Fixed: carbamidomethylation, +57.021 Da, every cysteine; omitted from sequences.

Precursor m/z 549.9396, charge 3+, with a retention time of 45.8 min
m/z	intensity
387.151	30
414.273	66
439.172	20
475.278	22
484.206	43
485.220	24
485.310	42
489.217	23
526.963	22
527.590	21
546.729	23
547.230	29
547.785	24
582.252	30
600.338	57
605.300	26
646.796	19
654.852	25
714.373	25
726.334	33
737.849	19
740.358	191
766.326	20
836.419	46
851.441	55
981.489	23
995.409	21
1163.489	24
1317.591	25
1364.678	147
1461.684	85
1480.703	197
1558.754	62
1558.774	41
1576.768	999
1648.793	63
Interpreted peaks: 414.273 is y4; 485.310 is y5; 600.338 is y6; 714.373 is y7; 851.441 is y8; 1364.678 is y13; 740.358 is y14^2; 1576.768 is y15; 1163.489 is b11; 582.252 is b11^2; 1461.684 is y14-H2O; 1558.754 is y15-H2O; 387.151 is int. DGVD; 484.206 is int. PDGVD
Match: APDGVDIEHNDAPGLK
ID confidence: almost certain
Elemental formula: C70H110N20O26
Mass error: +4.2 ppm
Bonds covered: 8 of 15
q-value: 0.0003
Protein: Uncharacterized protein (A0A6M4B9T0)
Position in protein: 590-605
Neutral mass: 1646.797 Da
Order taken from the database: G4-E8, P13-K16

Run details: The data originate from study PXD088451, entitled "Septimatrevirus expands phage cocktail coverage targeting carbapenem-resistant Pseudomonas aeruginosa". Protease used: trypsin. Instrument: timsTOF HT.